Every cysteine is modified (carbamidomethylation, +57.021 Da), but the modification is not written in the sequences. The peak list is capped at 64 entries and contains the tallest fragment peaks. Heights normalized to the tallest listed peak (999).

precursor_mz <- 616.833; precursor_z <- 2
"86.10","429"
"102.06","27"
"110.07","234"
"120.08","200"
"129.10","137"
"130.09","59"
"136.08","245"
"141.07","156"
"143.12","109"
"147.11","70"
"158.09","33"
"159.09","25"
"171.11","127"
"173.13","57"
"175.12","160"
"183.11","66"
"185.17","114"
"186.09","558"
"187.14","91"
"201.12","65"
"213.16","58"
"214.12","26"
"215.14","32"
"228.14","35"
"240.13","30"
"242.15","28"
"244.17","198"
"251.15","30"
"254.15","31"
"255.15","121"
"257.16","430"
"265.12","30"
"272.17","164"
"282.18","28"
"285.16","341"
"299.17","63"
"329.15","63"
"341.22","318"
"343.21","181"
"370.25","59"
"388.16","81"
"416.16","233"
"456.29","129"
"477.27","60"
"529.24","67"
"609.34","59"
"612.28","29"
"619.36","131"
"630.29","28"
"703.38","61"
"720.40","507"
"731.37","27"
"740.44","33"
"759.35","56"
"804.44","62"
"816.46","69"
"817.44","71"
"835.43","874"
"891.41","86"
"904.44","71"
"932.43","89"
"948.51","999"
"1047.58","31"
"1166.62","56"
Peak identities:
86.10 → imm L/I
136.08 → imm Y
143.12 → internal-AV-CO
158.09 → a3
171.11 → internal-AV
175.12 → y1
185.17 → internal-VI-CO
186.09 → b3
213.16 → internal-VI
228.14 → internal-GAV
255.15 → y2-NH3
257.16 → a4
265.12 → internal-TY
272.17 → y2
282.18 → internal-LAP
285.16 → b4
341.22 → internal-GAVI
343.21 → y3
456.29 → y4
619.36 → y5
703.38 → y6-NH3
720.40 → y6
835.43 → y7
948.51 → y8
1047.58 → y9
Candidates: {"GGAVIDTYLAPR": 0.99}
Modified residues: none
Theoretical neutral mass: 1231.6561 Da
Intensity explained: 68%
Cleavages seen: 9 of 11
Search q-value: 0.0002
Measured neutral mass: 1231.651 Da

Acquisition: Biological source: Sordaria macrospora. Conditions of this sample: material: mycelium; medium: biomalt maize medium (BMM), liquid; time: 3 days growth; extract: anti-TagRFP-T pulldown, in-gel tryptic digest. Proteins were cut into peptides with trypsin. MS/MS acquired on Q Exactive HF. Fragments with a clear isotope pattern were recalculated as singly charged ions.